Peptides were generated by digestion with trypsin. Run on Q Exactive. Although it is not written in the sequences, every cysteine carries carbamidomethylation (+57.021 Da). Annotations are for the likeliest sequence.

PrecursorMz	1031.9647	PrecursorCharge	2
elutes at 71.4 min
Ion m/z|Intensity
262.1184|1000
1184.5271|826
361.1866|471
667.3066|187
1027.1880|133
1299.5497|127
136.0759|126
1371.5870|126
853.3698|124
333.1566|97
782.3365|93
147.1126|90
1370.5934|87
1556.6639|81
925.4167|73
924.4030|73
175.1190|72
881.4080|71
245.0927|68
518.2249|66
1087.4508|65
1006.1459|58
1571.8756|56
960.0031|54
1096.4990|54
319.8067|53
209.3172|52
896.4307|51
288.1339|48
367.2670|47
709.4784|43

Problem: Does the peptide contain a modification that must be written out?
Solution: No, there is none to report.

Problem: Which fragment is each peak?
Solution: y1 +K 147.1126, y6 667.3066, y7 +D 782.3365, y8 +A 853.3698, y9 +A 924.4030, y11 +PY 1184.5271, y12 +D 1299.5497, y13 +A 1370.5934, b2 +FN 262.1184, b3 +V 361.1866, b14 1556.6639, b2-NH3 245.0927, internal FNA 333.1566, internal PYAAD 518.2249, imm(Y) 136.0759, y13 M+1 1371.5870

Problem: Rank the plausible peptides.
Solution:
  FNVFNAADPYAADCSTATK [0.99]

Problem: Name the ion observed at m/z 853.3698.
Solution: The identity of the m/z 853.3698 peak is y8: the last 8 residues (ADCSTATK), charge 1+.

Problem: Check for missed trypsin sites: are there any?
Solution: It has none.